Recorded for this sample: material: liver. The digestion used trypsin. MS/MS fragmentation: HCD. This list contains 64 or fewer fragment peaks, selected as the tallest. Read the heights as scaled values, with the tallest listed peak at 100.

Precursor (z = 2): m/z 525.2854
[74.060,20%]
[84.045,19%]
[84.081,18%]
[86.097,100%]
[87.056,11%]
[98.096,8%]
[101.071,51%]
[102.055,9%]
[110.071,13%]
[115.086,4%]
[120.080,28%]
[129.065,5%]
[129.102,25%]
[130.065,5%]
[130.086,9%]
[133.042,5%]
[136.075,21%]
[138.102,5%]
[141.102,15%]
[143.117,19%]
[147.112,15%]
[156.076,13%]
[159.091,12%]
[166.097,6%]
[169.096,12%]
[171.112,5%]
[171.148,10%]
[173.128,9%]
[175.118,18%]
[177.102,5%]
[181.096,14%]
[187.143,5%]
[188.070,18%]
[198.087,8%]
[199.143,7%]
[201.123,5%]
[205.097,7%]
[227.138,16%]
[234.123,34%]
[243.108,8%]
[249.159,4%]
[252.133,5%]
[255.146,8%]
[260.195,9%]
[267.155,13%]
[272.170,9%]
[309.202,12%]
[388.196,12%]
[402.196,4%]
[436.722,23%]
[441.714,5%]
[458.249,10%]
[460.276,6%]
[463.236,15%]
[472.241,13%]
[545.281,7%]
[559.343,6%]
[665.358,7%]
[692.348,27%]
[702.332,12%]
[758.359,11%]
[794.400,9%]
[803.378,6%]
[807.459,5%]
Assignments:
* 74.060 = imm T
* 84.045 = imm E-18
* 84.081 = imm K-17
* 86.097 = imm L/I
* 87.056 = imm N
* 101.071 = a1
* 102.055 = imm E
* 120.080 = imm F
* 129.065 = b1
* 129.102 = y1-18
* 130.086 = y1-17
* 147.112 = y1
* 243.108 = b2
* 260.195 = y2
* 460.276 = y4
* 559.343 = y5
* 807.459 = y7
Sequence: (cam)-ANTFVAELK
P(correct): 70%
Measured neutral mass: 1048.556 Da